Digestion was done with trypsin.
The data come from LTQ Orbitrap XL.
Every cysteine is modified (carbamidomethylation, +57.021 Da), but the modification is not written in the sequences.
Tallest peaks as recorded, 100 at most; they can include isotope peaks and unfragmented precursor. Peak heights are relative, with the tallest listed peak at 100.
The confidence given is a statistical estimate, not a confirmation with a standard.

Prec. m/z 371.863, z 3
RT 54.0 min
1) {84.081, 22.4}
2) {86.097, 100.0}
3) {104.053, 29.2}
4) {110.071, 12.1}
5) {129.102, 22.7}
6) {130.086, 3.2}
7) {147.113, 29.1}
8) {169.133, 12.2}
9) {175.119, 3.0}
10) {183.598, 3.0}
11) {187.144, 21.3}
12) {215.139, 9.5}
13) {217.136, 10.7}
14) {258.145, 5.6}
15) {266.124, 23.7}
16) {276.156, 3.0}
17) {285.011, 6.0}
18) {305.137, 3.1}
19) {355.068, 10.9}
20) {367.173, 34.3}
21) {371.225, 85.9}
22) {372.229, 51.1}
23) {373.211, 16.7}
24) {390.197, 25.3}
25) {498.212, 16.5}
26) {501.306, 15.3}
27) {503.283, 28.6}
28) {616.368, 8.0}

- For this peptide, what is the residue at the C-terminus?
  Lysine, i.e. K.

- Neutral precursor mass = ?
  Neutral mass: 1112.567 Da; formula: (m/z − 1.00728) × 3.

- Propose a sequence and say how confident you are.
  HQTMLINEK
Match confidence: near certain

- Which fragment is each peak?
  m/z 86.097: Imm-L/I
m/z 367.173: b3
m/z 104.053: Imm-M
m/z 147.113: y1
m/z 503.283: y4
m/z 390.197: y3
m/z 266.124: b2
m/z 129.102: y1-H2O
m/z 84.081: Imm-K-NH3
m/z 498.212: b4
m/z 110.071: Imm-H
m/z 616.368: y5
m/z 258.145: y2-H2O
m/z 130.086: y1-NH3
m/z 276.156: y2

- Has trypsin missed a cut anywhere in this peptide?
  None.